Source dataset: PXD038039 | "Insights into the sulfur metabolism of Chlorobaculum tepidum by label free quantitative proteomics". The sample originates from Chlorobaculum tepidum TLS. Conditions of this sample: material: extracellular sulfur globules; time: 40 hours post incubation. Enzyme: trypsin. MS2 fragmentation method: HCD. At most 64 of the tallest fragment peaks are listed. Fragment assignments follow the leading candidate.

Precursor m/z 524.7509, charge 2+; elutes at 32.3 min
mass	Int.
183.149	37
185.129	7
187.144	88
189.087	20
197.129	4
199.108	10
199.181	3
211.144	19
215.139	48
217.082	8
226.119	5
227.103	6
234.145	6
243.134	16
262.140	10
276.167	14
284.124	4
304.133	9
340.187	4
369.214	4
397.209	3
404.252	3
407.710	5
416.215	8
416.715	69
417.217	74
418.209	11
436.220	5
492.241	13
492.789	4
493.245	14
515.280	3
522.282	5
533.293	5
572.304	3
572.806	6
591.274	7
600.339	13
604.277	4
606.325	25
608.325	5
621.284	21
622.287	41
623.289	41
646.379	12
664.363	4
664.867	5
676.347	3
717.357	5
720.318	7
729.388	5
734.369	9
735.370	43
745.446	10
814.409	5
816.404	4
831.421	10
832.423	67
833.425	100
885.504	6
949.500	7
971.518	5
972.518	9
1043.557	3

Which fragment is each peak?
234.145 (y2), 436.220 (y3), 606.325 (y5), 735.370 (y6), 832.423 (y7), 416.715 (y7^2), 217.082 (b2), 418.209 (y3-H2O), 717.357 (y6-H2O), 814.409 (y7-H2O), 407.710 (y7-H2O^2), 189.087 (a2), 284.124 (int(PEG)), 397.209 (int(PEGL))

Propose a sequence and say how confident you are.
DTPEGLW[Oxidation]SK
Confidence in the match: probable, 90%
Alternative assignments: none found